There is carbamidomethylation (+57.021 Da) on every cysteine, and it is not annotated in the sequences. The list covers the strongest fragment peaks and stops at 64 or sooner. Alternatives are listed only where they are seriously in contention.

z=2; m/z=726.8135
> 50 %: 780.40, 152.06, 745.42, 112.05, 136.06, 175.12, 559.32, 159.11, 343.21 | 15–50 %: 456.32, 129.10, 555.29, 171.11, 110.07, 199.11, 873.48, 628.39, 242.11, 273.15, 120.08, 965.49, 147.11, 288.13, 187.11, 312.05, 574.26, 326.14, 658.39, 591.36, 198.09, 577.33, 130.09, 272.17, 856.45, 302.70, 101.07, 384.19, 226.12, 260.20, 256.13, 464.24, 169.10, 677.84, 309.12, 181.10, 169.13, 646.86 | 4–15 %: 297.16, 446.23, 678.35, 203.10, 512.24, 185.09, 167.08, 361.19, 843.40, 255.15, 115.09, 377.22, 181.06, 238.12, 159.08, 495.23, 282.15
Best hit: SVS[Phospho]QQSVLS[Phospho]TTR - fair; alternatively SVS[Phospho]QQS[Phospho]VLSTTR - speculative; alternatively S[Phospho]VSQQSVLS[Phospho]TTR - speculative
From protein: TBC domain-containing protein (NCU03330, Q1K4P9)
Location: 27-38
Protein's organism: Neurospora crassa
Fragment matches, taking the likeliest candidate:
y1+	175.12
y3+	377.22
y7+	843.40
b2+	187.11
y4-H3PO4+	446.23
y5-H3PO4+	559.32
y6-H3PO4+	658.39
y7-H3PO4+	745.42
y8-H3PO4+	873.48
b2-H2O+	169.10
b3-H3PO4+	256.13
b4-H3PO4+	384.19
b5-H3PO4+	512.24
a2+	159.11
imm(Q)	101.07

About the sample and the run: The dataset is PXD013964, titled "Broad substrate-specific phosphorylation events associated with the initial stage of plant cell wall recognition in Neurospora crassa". Sample origin: Neurospora crassa. Sample conditions: strain: FGSC 2489; genotype: wild type; medium: Vogel's salts, pre-grown on 2% sucrose; treatment: glucomannodextrins; dose: 2 mM; time: 2 minute; extract: IMAC phosphopeptide enrichment. Proteins were subjected to digestion with trypsin. MS used: Q Exactive.